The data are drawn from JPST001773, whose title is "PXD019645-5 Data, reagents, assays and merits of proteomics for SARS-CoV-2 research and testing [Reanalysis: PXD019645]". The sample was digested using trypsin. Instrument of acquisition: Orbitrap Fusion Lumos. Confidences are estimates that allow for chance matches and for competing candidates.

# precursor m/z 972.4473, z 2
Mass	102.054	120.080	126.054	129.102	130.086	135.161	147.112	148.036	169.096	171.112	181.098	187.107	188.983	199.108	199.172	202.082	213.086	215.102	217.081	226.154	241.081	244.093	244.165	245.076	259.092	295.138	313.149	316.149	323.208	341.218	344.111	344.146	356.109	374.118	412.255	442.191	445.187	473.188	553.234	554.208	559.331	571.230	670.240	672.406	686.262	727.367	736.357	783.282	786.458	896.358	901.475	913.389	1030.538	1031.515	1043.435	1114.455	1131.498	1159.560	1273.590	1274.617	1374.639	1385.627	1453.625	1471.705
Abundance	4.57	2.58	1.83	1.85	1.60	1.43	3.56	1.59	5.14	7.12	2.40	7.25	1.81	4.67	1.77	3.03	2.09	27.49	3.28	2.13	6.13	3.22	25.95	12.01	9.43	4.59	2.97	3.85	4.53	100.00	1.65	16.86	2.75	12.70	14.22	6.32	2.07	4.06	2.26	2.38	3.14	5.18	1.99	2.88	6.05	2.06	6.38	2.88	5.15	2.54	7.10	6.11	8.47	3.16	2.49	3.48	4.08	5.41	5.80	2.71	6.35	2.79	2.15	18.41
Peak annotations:
* 147.11 = y1 +K
* 244.17 = y2 +P
* 341.22 = y3 +P
* 412.26 = y4 +A
* 559.33 = y5 +F
* 672.41 = y6 +L
* 786.46 = y7 +N
* 901.48 = y8 +D
* 1159.56 = y10 +EE
* 1273.59 = y11 +N
* 1374.64 = y12 +T
* 1471.71 = y13 +P
* 736.36 = y13++
* 215.10 = b2 +VD
* 344.15 = b3 +E
* 473.19 = b4 +E
* 129.10 = y1-H2O
* 130.09 = y1-NH3
* 226.15 = y2-H2O
* 323.21 = y3-H2O
* 896.36 = b8-H2O
* 187.11 = a2
* 316.15 = a3
* 169.10 = AP internal
* 171.11 = PT-CO internal
* 181.10 = PT-H2O internal
* 199.11 = PT internal
* 217.08 = DE-CO internal
* 241.08 = EE-H2O internal
* 244.09 = NE internal
* 245.08 = DE internal
* 259.09 = EE internal
* 295.14 = PTN-H2O internal
* 313.15 = PTN internal
* 356.11 = DEE-H2O internal
* 374.12 = DEE internal
* 442.19 = EPTN internal
* 686.26 = PTNEED internal
* 102.05 = imm. E
* 120.08 = imm. F
Peptide call: VDEEPTNEEDNLFAPPK
Confidence: 0.99
Chemical formula: C84H126N20O33
Theoretical neutral mass: 1942.8796 Da
Precursor error: +0.2 ppm
Matched intensity: 84%
Bond coverage: 14 of 16
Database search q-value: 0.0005
Precursor neutral mass: 1942.880 Da